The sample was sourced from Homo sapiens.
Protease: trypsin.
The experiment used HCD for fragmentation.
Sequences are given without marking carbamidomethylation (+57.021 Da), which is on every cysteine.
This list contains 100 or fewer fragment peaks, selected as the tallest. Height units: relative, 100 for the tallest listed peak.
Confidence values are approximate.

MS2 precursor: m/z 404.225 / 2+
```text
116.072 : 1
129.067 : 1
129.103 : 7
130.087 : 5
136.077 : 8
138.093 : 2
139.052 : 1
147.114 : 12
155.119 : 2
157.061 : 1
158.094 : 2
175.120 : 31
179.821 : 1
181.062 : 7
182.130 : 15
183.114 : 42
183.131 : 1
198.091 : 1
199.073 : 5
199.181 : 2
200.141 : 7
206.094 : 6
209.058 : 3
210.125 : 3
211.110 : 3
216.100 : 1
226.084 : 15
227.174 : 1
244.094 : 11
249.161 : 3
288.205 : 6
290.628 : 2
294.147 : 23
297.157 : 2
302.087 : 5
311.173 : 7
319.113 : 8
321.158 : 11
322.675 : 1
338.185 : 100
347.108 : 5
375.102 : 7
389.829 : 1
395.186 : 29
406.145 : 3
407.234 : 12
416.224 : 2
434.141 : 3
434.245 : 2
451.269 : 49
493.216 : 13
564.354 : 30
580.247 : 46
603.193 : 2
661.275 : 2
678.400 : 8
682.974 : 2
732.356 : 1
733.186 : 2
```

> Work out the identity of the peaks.
| m/z | ion |
|---|---|
| 338.185 | y2 |
| 451.269 | y3 |
| 175.120 | y1 |
| 564.354 | y4 |
| 226.084 | b2-H2O |
| 321.158 | y2-NH3 |
| 244.094 | b2 |
| 678.400 | y5 |
| 136.077 | immonium Y |
| 158.094 | y1-NH3 |
| 434.245 | y3-NH3 |
| 216.100 | a2 |

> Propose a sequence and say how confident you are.
1. ENLLYR (prob. 99%)

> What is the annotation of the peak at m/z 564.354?
The m/z 564.354 peak is y4, meaning the last 4 residues (LLYR), charge 1+.

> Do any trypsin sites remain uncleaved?
No, none.

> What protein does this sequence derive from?
Cilia- and flagella-associated protein 77 (CFAP77, Q6ZQR2), residues 173 to 178.